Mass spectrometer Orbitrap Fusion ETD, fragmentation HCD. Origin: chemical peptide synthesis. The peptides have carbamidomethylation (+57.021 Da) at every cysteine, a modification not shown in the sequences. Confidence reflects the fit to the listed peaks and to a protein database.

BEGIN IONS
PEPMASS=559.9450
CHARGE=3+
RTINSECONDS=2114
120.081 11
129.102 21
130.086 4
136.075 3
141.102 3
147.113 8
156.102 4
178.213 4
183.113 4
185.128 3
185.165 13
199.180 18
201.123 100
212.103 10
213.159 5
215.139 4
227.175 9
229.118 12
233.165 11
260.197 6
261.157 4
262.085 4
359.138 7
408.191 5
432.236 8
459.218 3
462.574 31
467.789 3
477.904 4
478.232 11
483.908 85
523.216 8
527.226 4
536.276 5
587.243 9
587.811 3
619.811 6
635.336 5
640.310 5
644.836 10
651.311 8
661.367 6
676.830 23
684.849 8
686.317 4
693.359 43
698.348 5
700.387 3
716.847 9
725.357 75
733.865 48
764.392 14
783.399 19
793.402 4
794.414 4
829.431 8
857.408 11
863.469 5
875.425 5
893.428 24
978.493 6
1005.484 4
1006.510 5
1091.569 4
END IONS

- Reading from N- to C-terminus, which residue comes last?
  K, lysine.

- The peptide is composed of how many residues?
  The peptide is 14 residues long.

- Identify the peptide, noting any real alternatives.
  1) DIPNM(ox)LDVLKDM(ox)NK 99%

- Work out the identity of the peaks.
  147.113 [y1] | 261.157 [y2] | 408.191 [y3] | 523.216 [y4] | 651.311 [y5] | 764.392 [y6] | 863.469 [y7] | 432.236 [y7(2+)] | 978.493 [y8] | 1091.569 [y9] | 619.811 [y10(2+)] | 676.830 [y11(2+)] | 725.357 [y12(2+)] | 483.908 [y12(3+)] | 229.118 [b2] | 587.243 [b5] | 129.102 [y1-18] | 130.086 [y1-17] | 459.218 [y4-64] | 587.811 [y10-64(2+)] | 644.836 [y11-64(2+)] | 693.359 [y12-64(2+)] | 716.847 [y12-17(2+)] | 201.123 [a2] | 359.138 [PNM(ox) internal] | 686.317 [PNM(ox)LDV internal]